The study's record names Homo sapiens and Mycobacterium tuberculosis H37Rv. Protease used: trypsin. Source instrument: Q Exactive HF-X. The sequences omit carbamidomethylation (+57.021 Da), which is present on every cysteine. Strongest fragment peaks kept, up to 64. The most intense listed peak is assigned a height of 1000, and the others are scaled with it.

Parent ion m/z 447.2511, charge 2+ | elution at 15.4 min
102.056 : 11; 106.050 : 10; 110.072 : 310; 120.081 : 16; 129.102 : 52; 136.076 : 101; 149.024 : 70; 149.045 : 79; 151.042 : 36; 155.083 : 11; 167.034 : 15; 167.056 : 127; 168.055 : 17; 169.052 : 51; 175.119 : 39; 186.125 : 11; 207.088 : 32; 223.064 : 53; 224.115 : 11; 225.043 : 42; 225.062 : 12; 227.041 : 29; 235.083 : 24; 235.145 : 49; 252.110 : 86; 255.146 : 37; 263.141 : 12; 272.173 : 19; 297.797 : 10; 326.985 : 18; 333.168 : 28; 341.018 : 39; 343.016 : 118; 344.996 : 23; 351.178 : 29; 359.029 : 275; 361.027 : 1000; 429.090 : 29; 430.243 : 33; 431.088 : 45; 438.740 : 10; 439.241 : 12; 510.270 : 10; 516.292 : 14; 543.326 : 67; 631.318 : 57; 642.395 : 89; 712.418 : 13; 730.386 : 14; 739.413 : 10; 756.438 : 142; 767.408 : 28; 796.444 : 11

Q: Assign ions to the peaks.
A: y1 (175.119), y2 (272.173), y4 (430.243), y5 (543.326), y6 (642.395), y7 (756.438), b2 (252.110), b3 (351.178), y2-NH3 (255.146), y7-NH3 (739.413), b2-NH3 (235.083), b3-H2O (333.168), a2 (224.115), precursor-NH3++ (438.740), imm H (110.072), precursor-NH3++ M+1 (439.241)

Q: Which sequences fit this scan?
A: HNVIGTPR
Confidence in the match: 99%

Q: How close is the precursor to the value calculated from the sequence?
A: The theoretical m/z is 447.2512, which gives an error of -0.3 ppm.

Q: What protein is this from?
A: ESX-1 secretion system protein EccE1 (eccE1, P9WJE9, Mycobacterium tuberculosis), residues 432 to 439.